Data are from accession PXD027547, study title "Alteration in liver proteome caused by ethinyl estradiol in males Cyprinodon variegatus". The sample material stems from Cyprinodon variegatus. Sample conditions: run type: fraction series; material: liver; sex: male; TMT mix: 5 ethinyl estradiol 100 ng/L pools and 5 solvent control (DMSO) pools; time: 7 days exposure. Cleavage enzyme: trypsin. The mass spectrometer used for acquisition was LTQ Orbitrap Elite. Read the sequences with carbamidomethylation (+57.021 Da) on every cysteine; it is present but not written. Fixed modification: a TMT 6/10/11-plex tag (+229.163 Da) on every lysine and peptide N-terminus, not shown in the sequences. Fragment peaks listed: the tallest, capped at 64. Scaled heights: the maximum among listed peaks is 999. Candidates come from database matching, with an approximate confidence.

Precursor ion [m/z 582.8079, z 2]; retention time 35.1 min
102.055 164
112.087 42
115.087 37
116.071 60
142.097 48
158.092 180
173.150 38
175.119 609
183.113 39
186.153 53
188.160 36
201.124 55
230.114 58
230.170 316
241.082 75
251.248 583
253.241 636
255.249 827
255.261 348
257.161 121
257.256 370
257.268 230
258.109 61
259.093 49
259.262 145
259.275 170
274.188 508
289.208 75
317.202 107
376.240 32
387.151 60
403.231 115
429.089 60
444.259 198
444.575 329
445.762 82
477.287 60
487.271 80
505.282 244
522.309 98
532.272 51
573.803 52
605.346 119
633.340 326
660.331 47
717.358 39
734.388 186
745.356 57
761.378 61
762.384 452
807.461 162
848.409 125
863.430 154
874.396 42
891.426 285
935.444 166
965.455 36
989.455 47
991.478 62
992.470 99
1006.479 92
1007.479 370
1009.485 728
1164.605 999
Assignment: SSTQEEVR (99%)
Modified residues: only the fixed ones | Mass error: +2.3 ppm | Explained intensity: 47% | Backbone bonds with an ion: 7 of 7 | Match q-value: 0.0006 | From protein: Cofilin 2 (muscle) (A0A3Q2CLJ7) | Residues: 23-30 | Taxon: Cyprinodon variegatus | Precursor neutral mass: 1163.601 Da
Fragment ions: 102.055 imm. E | 112.087 imm. R-NH3 | 158.092 y1-NH3+ | 175.119 y1+ | 230.170 tag ion | 257.161 y2-NH3+ | 274.188 y2+ | 289.208 a1+ | 317.202 b1+ | 376.240 a2+ | 387.151 QEE internal | 403.231 y3+ | 477.287 a3+ | 487.271 b3-H2O+ | 505.282 b3+ | 532.272 y4+ | 573.803 precursor-H2O++ | 605.346 a4+ | 633.340 b4+ | 660.331 y5+ | 734.388 a5+ | 745.356 b5-NH3+ | 761.378 y6+ | 762.384 b5+ | 848.409 y7+ | 863.430 a6+ | 874.396 b6-NH3+ | 891.426 b6+ | 1164.605 precursor+